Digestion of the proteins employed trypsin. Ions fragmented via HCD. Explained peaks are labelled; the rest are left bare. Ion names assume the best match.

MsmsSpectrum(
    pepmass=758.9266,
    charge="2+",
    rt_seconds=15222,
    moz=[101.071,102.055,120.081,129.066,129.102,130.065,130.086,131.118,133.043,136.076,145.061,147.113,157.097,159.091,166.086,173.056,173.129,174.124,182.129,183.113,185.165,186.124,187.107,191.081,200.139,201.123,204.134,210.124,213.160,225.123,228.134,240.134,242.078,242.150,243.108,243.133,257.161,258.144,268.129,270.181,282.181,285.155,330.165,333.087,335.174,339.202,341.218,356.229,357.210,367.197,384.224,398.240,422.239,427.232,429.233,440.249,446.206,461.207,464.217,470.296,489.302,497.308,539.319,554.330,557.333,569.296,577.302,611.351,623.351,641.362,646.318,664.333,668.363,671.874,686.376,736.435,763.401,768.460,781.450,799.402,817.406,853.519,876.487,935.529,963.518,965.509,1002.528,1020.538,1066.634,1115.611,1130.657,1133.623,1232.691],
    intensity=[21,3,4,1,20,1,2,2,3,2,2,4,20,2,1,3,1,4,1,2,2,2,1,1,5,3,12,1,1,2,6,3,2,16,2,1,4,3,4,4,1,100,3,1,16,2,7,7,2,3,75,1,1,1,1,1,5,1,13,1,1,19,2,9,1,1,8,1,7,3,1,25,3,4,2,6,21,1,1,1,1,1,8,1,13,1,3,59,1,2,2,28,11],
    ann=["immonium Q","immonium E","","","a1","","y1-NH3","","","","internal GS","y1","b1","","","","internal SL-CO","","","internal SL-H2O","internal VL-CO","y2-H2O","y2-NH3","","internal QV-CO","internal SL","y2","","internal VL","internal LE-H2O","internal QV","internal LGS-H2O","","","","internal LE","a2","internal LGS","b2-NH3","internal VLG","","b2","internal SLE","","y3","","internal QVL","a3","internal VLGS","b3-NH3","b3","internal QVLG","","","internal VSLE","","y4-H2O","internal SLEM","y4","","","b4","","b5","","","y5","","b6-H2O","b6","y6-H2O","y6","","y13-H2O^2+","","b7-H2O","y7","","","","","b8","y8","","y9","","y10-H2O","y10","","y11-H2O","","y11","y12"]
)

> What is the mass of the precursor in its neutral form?
1515.839 Da [(m/z − 1.00728) × 2].

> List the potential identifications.
[+43.0058]-IQVLGSLVSLEMGK
ID confidence: very strong
Other possibilities: n/a